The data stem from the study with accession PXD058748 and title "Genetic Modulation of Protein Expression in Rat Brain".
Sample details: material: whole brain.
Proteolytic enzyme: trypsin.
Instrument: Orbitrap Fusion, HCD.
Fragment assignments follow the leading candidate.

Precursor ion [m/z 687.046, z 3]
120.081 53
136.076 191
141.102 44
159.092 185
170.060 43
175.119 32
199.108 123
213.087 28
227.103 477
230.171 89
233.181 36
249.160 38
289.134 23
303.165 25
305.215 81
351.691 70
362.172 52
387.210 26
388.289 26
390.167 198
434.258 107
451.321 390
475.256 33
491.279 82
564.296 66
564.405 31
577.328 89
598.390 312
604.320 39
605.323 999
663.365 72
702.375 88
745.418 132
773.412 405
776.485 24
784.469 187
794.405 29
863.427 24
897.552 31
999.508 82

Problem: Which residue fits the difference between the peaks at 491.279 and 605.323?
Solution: A difference of 114.044 is observed; it matches asparagine (N), residue mass 114.043.

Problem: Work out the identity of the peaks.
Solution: y1 +K[+304.2071] (451.321), y2 +F (598.390), y3 +W (784.469), y4 +I (897.552), b1 +[+304.2071]-E (434.258), b2 +G (491.279), b3 +N (605.323), b4 +P (702.375), b5 +A (773.412), b7 +PE (999.508), a3 (577.328), a5 (745.418), int. PE-CO (199.108), int. PE (227.103), int. PEY (390.167), imm F (120.081), imm Y (136.076), imm W (159.092), cleaved tag (305.215)

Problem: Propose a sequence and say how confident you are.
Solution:
- [+304.2071]-EGNPAPEYIWFK[+304.2071] 99%